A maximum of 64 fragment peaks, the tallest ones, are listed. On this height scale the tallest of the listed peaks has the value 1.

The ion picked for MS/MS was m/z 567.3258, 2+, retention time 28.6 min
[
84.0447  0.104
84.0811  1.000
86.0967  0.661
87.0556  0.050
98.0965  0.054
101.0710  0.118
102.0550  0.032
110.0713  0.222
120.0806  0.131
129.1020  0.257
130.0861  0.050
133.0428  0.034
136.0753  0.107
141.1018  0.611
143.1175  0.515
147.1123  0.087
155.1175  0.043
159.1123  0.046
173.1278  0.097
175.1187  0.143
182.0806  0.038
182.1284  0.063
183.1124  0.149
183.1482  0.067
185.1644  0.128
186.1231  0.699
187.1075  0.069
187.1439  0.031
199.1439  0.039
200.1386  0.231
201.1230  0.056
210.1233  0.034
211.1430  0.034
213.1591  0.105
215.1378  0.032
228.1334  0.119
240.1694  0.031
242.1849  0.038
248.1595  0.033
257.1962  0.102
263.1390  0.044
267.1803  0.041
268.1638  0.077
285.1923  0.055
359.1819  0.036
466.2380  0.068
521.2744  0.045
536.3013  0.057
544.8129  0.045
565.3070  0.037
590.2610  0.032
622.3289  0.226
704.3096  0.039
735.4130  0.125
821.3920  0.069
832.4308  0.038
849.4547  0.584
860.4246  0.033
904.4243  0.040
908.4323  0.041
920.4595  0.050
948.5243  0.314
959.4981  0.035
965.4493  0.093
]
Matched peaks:
immonium K-NH3 84.0811
immonium L/I 86.0967
immonium N 87.0556
immonium Y 136.0753
y1 175.1187
b1 186.1231
int VGA 228.1334
a2 257.1962
b2-H2O 267.1803
b2-NH3 268.1638
b2 285.1923
y4 466.2380
y5 565.3070
y6 622.3289
y7 735.4130
y8-NH3 832.4308
y8 849.4547
y9 948.5243
Suggested sequence: (cam)-KVNLGVGAYR
Certainty: low, 55%
Close rivals: K(cam)VNLGVGAYR (very low, 30%)
Too few site-determining ions to place the modification firmly.

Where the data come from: Conditions of this sample: material: liver. The protein sample was treated with trypsin for digestion. Precursor fragmentation: HCD.